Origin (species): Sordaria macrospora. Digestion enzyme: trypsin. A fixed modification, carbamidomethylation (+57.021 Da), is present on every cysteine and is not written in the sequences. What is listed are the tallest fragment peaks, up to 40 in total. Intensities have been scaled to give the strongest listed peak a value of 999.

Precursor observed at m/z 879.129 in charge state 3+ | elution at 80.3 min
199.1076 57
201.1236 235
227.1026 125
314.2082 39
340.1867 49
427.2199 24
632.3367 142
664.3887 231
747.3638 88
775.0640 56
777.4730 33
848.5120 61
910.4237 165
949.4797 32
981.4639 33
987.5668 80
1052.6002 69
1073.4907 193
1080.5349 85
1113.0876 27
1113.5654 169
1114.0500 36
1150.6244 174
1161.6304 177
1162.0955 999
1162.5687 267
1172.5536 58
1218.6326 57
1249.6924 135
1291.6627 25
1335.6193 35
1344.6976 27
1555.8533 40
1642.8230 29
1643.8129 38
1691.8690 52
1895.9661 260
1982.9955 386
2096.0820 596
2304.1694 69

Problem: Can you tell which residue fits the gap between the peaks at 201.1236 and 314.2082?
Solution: Taking the difference yields 113.0846, in agreement with leucine or isoleucine (L/I), residue mass 113.0841.

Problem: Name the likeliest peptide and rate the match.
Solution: SLLPELSPRPPIYVYYDNTIER [99%]

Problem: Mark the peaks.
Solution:
* 2096.08 = y17
* 1983.00 = y16
* 1895.97 = y15
* 201.12 = b2
* 1073.49 = y8
* 910.42 = y7
* 632.34 = y5
* 227.10 = internal PE
* 747.36 = y6
* 2304.17 = y19-18
* 1172.55 = y9
* 199.11 = internal PE-28
* 340.19 = internal LPE
* 314.21 = b3
* 1643.81 = y13 iso1
* 1335.62 = y10
* 1642.82 = y13
* 427.22 = internal PELS